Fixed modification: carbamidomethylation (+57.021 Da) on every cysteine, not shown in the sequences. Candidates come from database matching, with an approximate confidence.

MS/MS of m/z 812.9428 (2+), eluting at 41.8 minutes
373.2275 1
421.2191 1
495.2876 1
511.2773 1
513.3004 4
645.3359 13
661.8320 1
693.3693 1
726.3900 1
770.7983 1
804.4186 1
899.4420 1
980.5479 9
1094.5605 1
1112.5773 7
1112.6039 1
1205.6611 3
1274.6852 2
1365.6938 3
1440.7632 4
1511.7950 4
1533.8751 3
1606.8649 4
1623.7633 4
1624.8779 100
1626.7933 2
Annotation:
645.3359  y5
1112.5773  y9
1440.7632  y12 +TNL
1511.7950  y13 +A
513.3004  b5
980.5479  b9
1205.6611  b11 +PQ
1365.6938  b12 +C
899.4420  y7-NH3
495.2876  b5-H2O
1624.8779  precursor
693.3693  internal PVRDPQ
Top hit: IATNLPVRDPQCLK
Confidence in the match: 0.90
Chemical formula: C70H121N21O21S; Theoretical neutral mass: 1623.8767 Da; Precursor error: -3.5 ppm; Cleavages seen: 6 of 13; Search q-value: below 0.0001; Stretches of unproven order: T3-L5, P6-D9, P10-Q11, L13-K14

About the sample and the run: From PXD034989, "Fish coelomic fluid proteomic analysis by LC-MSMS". enzyme=trypsin. Acquired on timsTOF Pro.